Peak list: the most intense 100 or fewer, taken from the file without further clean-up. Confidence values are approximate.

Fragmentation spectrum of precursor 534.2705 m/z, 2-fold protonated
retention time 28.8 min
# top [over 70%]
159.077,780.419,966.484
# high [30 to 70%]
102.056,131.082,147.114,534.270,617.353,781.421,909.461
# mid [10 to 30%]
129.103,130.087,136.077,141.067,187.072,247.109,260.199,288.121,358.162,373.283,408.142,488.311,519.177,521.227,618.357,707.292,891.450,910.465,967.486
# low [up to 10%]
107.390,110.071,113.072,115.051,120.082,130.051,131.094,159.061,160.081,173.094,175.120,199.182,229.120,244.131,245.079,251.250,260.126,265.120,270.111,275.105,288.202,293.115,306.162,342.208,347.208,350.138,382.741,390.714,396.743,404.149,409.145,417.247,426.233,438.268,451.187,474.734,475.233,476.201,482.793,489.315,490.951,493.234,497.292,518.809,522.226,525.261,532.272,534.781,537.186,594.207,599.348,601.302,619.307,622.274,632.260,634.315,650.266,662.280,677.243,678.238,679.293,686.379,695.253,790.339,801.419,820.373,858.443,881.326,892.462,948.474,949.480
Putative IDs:
  TGEYEDLIK - 99%
Calculated monoisotopic mass: 1066.5183 Da; Mass error: +7.7 ppm; Explained intensity: 81%; From protein: Chaperonin GroEL (groL, A0A4V0YRB5); Measured neutral mass: 1066.526 Da; Specificity: one end was not made by the enzyme; Order not shown by the fragments: none
Marked peaks: {"102.056": "immonium E", "129.103": "y1-H2O", "130.087": "y1-NH3", "131.082": "a2", "136.077": "immonium Y", "141.067": "b2-H2O", "147.114": "y1", "159.077": "b2", "160.081": "b2 iso1", "187.072": "GE internal", "229.120": "DL internal", "245.079": "ED internal", "260.126": "a3", "260.199": "y2", "265.120": "EY-CO internal", "270.111": "b3-H2O", "275.105": "EY-H2O internal", "288.121": "b3", "293.115": "EY internal", "350.138": "GEY internal", "358.162": "EDL internal", "373.283": "y3", "390.714": "y6++", "408.142": "YED internal", "409.145": "YED internal iso1", "451.187": "b4", "488.311": "y4", "489.315": "y4 iso1", "521.227": "YEDL internal", "522.226": "YEDL internal iso1", "525.261": "prec-H2O++", "534.270": "prec++", "537.186": "EYED internal", "599.348": "y5-H2O", "617.353": "y5", "618.357": "y5 iso1", "677.243": "b6-H2O", "695.253": "b6", "780.419": "y6", "781.421": "y6 iso1", "891.450": "y7-H2O", "909.461": "y7", "910.465": "y7 iso1", "948.474": "y8-H2O", "949.480": "y8-H2O iso1", "966.484": "y8", "967.486": "y8 iso1"}

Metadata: The sample: material: cells; genotype: wild type; treatment: electron donor: ethanol; dose: 20 mM; medium: sulfate basal medium with cobalt and vitamin B12; time: mid-exponential phase. Digestion protease: trypsin. Instrument: Orbitrap Exploris 480; fragmentation: HCD.